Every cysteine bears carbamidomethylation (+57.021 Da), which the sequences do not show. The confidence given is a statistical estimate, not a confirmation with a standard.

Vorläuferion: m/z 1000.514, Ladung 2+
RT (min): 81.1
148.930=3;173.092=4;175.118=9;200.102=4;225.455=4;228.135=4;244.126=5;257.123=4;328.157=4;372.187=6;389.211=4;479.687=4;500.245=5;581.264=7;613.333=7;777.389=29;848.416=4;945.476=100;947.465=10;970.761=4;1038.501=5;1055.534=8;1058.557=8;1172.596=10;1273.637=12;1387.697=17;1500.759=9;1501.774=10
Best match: TAAQQLNTNIPAPVQYDR 0.99
Modified residues: none; Elemental formula: C86H138N26O29; Calculated mass: 1999.0123 Da; Share of listed intensity explained: 89%; Cleavages seen: 13 of 17; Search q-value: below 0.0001; Protein: NADPH dehydrogenase (namA, A0ABM5LYM7); Position in protein: 319-336; Precursor neutral mass: 1999.013 Da
Peak labels:
148.930=3 n/a;173.092=4 b2+;175.118=9 y1+;200.102=4 int AQ;225.455=4 n/a;228.135=4 int LN;244.126=5 b3+;257.123=4 int QQ;328.157=4 int AQQ;372.187=6 b4+;389.211=4 n/a;479.687=4 n/a;500.245=5 b5+;581.264=7 y4+;613.333=7 b6+;777.389=29 y6+;848.416=4 y7+;945.476=100 y8+;947.465=10 n/a;970.761=4 n/a;1038.501=5 n/a;1055.534=8 b10+;1058.557=8 y9+;1172.596=10 y10+;1273.637=12 y11+;1387.697=17 y12+;1500.759=9 y13+;1501.774=10 y13+ 13C

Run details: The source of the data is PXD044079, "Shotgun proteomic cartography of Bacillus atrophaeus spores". The biological material was derived from Bacillus atrophaeus ATCC 9372. Proteins were subjected to digestion with trypsin. Acquired on Q Exactive HF.